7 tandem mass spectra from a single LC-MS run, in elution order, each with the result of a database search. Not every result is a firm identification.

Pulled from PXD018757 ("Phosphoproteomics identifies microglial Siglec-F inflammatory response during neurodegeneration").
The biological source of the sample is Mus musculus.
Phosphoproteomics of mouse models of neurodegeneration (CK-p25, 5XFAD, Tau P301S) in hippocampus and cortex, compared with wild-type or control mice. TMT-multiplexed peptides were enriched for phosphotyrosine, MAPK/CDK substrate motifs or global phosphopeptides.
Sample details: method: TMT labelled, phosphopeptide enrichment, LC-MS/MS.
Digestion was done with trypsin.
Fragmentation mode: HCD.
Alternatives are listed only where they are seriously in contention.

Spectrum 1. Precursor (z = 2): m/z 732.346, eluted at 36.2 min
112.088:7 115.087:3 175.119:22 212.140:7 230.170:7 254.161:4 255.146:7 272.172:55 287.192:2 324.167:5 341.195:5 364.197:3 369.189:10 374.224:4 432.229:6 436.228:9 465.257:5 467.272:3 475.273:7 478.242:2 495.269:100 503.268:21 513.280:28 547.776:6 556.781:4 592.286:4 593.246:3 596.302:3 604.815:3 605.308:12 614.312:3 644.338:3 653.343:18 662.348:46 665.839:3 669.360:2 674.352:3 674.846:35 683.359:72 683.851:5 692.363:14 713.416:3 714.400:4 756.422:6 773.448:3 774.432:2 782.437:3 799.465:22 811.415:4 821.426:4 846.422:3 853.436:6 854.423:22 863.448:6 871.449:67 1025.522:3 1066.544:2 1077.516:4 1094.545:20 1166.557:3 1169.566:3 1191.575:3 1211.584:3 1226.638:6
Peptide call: (+229.16)-GSEPRDPGS(+79.97)PR [confident]
Modifications: a TMT 6/10/11-plex tag on the N-terminus and phosphorylation on S9 | Elemental formula: C54[13C]4H96N18[15N]O23P | Theoretical neutral mass: 1462.6769 Da | Protein: Arf-GAP with GTPase, ANK repeat and PH domain-containing protein 2 (Agap2, Q3UHD9)
Marked peaks: 495.269 [y5-H3PO4]; 683.359 [precursor-H3PO4 2+]; 871.449 [b6]; 272.172 [y2]; 175.119 [y1]; 854.423 [b6-NH3]; 503.268 [b3]; 1094.545 [b9-H3PO4]; 369.189 [internal-PRD]; 436.228 [b6 2+]; 230.170 [whole tag]; 475.273 [a3]; 112.088 [imm. R-NH3]; 255.146 [y2-NH3]; 853.436 [b6-H2O]; 432.229 [y8-H3PO4 2+]; 756.422 [b5]; 547.776 [b9-H3PO4 2+]; 863.448 [y8-H3PO4]; 341.195 [y3-H3PO4]; 254.161 [y2-H2O]; 374.224 [b2]; 596.302 [b10-H3PO4 2+]; 1025.522 [b8]; 593.246 [y5]; 287.192 [b1]

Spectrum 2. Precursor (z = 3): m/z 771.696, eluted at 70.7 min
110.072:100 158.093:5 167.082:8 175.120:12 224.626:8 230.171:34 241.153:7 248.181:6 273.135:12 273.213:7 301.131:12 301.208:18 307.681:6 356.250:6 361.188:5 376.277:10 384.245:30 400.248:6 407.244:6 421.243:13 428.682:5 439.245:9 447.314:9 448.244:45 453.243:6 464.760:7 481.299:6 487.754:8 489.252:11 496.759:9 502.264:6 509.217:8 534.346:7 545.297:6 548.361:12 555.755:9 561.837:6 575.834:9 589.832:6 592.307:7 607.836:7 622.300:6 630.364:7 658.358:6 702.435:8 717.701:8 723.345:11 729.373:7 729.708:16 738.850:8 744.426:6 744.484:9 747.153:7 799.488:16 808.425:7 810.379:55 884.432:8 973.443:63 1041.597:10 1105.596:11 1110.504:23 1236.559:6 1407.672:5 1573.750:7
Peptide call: (+229.16)-AM(+15.99)PPPS(+79.97)PSLHYSTLSC(+57.02)SR [confident]
Modifications: a TMT 6/10/11-plex tag on the N-terminus, oxidation on M2, phosphorylation on S6 and carbamidomethylation on C16 | Elemental formula: C93[13C]4H155N25[15N]O33PS2 | Theoretical neutral mass: 2312.0533 Da | Protein: Protein shisa-7 (Shisa7, Q8C3Q5)
Marked peaks: 110.072 [imm. H]; 973.443 [y8]; 810.379 [y7]; 448.244 [b2]; 230.171 [whole tag]; 384.245 [b2-CH4SO]; 1110.504 [y9]; 301.208 [b1]; 301.131 [internal-HY]; 273.135 [internal-HY-CO]; 175.120 [y1]; 1105.596 [b9-H3PO4]; 723.345 [y6]; 555.755 [y9 2+]; 884.432 [y16-H3PO4 2+]; 738.850 [y13-H3PO4 2+]; 509.217 [y4]; 273.213 [a1]; 1573.750 [y14-H3PO4]; 808.425 [b6-H3PO4]; 622.300 [y5]; 481.299 [b3-CH4SO]; 545.297 [b3]; 158.093 [y1-NH3]; 1407.672 [y12]

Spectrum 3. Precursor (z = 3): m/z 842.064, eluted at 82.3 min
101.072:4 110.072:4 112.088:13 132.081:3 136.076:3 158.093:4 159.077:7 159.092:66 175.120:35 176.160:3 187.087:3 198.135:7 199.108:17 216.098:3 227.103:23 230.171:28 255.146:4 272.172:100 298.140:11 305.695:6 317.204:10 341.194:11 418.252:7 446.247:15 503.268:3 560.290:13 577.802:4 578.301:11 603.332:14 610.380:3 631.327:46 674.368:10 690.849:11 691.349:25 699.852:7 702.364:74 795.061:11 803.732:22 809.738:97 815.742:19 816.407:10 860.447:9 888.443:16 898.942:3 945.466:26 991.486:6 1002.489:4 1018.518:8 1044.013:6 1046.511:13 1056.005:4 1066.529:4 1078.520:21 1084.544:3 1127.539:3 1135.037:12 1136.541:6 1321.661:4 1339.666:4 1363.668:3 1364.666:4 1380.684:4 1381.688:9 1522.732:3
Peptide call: (+229.16)-SEGGAAWGTPEASQEELRS(+79.97)PR [confident]
Modifications: a TMT 6/10/11-plex tag on the N-terminus and phosphorylation on S19 | Elemental formula: C100[13C]4H164N30[15N]O40P | Theoretical neutral mass: 2523.1594 Da | Protein: Striated muscle-specific serine/threonine-protein kinase (Speg, Q62407)
Marked peaks: 272.172 [y2]; 702.364 [b6]; 159.092 [imm. W]; 631.327 [b5]; 175.120 [y1]; 230.171 [whole tag]; 945.466 [b8]; 227.103 [internal-PE]; 199.108 [internal-TP]; 888.443 [b7]; 446.247 [b2]; 603.332 [a5]; 1046.511 [b9]; 560.290 [b4]; 112.088 [imm. R-NH3]; 298.140 [y4 2+]; 690.849 [y12-H3PO4 2+]; 341.194 [y3-H3PO4]; 317.204 [b1]; 674.368 [a6]; 860.447 [a7]; 1018.518 [a9]; 159.077 [internal-GT]; 418.252 [a2]; 305.695 [y5-H3PO4 2+]; 577.802 [y10-H3PO4 2+]; 255.146 [y2-NH3]; 101.072 [imm. Q]; 1380.684 [y12-H3PO4]; 158.093 [y1-NH3]; 503.268 [b3]; 216.098 [internal-SQ]; 610.380 [y5-H3PO4]

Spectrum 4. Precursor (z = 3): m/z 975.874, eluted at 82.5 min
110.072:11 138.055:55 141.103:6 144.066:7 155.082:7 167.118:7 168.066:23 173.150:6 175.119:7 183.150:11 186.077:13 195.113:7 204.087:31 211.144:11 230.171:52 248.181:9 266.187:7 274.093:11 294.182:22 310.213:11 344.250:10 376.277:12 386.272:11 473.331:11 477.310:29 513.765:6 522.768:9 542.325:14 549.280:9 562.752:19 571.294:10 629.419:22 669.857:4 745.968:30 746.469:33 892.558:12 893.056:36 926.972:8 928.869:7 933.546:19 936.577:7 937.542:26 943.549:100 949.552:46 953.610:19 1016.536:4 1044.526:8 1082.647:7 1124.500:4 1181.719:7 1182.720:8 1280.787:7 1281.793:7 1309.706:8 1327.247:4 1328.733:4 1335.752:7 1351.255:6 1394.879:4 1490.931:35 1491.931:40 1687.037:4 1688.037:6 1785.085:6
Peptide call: (+229.16)-RSS(+79.97)SGEAGTPPVPIVVEPARPGVK(+229.16) [unlikely] or (+229.16)-RSSS(+79.97)GEAGTPPVPIVVEPARPGVK(+229.16) [unlikely] or (+229.16)-RS(+79.97)SSGEAGTPPVPIVVEPARPGVK(+229.16) [unlikely] or (+229.16)-RSSSGEAGT(+79.97)PPVPIVVEPARPGVK(+229.16) [unlikely]
Protein: Microtubule-associated serine/threonine-protein kinase 1 (Mast1, Q9R1L5)
Marked peaks, taking the likeliest candidate: 230.171 [whole tag]; 1491.931 [y12 iso1]; 1490.931 [y12]; 746.469 [y12 2+ iso1]; 745.968 [y12 2+]; 477.310 [y7 2+]; 629.419 [y4]; 294.182 [internal-PPV]; 953.610 [y7]; 562.752 [b9-H2O 2+]; 542.325 [b3-H3PO4]; 376.277 [y1]; 892.558 [y15 2+]; 386.272 [b1]; 310.213 [internal-VPI]; 571.294 [b10-H3PO4 2+]; 522.768 [b9-H3PO4 2+]; 1044.526 [b9-H3PO4]; 1182.720 [y9 iso1]; 1281.793 [y10 iso1]; 1082.647 [y8]; 1280.787 [y10]; 1181.719 [y9]; 936.577 [y7-NH3]; 1688.037 [y14 iso1]; 1124.500 [b9-H2O]; 1687.037 [y14]

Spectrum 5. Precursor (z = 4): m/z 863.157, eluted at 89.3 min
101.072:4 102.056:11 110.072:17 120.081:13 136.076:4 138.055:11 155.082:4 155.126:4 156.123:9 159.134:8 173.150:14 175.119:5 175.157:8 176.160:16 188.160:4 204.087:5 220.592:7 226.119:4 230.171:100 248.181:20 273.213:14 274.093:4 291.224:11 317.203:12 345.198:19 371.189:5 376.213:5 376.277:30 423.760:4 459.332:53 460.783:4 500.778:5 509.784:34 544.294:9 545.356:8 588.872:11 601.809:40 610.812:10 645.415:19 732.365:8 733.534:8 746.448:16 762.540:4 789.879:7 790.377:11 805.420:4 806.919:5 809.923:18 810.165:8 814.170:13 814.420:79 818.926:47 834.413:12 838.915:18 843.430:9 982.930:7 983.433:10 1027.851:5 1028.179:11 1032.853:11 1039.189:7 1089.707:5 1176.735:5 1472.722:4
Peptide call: (+229.16)-DSGK(+229.16)GDS(+79.97)DFNDS(+79.97)DSDISGDALK(+229.16)K(+229.16) [likely] or (+229.16)-DSGK(+229.16)GDS(+79.97)DFNDSDS(+79.97)DISGDALK(+229.16)K(+229.16) [unlikely] or (+229.16)-DS(+79.97)GK(+229.16)GDSDFNDS(+79.97)DSDISGDALK(+229.16)K(+229.16) [unlikely]
Protein: Protocadherin-8 (Pcdh8, Q7TSK3)
Marked peaks, taking the likeliest candidate: 230.171 [whole tag]; 459.332 [y4 2+]; 601.809 [b8-H3PO4 2+]; 509.784 [b6 2+]; 376.277 [y1]; 345.198 [b1]; 645.415 [y8 2+]; 746.448 [y10 2+]; 120.081 [imm. F]; 317.203 [a1]; 790.377 [b11-H3PO4 2+ iso1]; 588.872 [y7 2+]; 544.294 [b7-H3PO4 2+]; 545.356 [y6 2+]; 732.365 [b10-H3PO4 2+]; 733.534 [y2]; 789.879 [b11-H3PO4 2+]; 500.778 [b6-H2O 2+]; 1176.735 [y7]; 1089.707 [y6]; 423.760 [b4 2+]

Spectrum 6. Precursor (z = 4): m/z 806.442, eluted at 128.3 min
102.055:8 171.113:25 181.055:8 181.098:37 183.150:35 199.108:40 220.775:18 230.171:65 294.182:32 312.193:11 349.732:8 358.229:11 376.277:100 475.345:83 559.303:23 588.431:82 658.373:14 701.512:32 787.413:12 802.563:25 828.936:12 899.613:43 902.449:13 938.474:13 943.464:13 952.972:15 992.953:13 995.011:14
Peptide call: (+229.16)-QSNVEDS(+79.97)PEK(+229.16)TC(+57.02)SIPIPTIIVK(+229.16) [probable] or (+229.16)-QSNVEDSPEK(+229.16)TC(+57.02)S(+79.97)IPIPTIIVK(+229.16) [unlikely]
Modifications: a TMT 6/10/11-plex tag on the N-terminus, phosphorylation on S7, a TMT 6/10/11-plex tag on K10, carbamidomethylation on C12 and a TMT 6/10/11-plex tag on K22 | Elemental formula: C130[13C]12H240N30[15N]3O46PS | Theoretical neutral mass: 3221.7227 Da | Protein: SH3 and multiple ankyrin repeat domains protein 2 (Shank2, Q80Z38)
Marked peaks, taking the likeliest candidate: 376.277 [y1]; 475.345 [y2]; 588.431 [y3]; 230.171 [whole tag]; 899.613 [y6]; 199.108 [internal-PT]; 181.098 [internal-PT-H2O]; 294.182 [internal-IPT-H2O]; 701.512 [y4]; 171.113 [internal-PT-CO]; 802.563 [y5]; 559.303 [b3]; 658.373 [b4]; 902.449 [b6]; 787.413 [b5]; 312.193 [internal-IPT]; 358.229 [b1]; 102.055 [imm. E]

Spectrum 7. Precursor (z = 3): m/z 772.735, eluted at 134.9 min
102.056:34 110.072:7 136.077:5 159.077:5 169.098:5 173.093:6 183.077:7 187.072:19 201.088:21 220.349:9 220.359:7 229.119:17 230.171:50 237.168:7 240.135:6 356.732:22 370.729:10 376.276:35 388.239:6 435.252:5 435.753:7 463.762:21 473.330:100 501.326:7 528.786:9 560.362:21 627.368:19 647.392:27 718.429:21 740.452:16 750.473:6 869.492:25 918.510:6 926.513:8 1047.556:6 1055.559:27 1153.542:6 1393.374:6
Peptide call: (+229.16)-K(+229.16)GTT(+79.97)PPRS(+79.97)PESSPK(+229.16) [possible] or (+229.16)-K(+229.16)GT(+79.97)TPPRS(+79.97)PESSPK(+229.16) [unlikely]
Protein: Junctophilin-1 (Jph1, Q9ET80)
Marked peaks, taking the likeliest candidate: 473.330 [y2]; 230.171 [whole tag]; 376.276 [y1]; 102.056 [imm. E]; 647.392 [y4]; 560.362 [y3]; 463.762 [b4 2+]; 926.513 [b4]; 237.168 [y2 2+]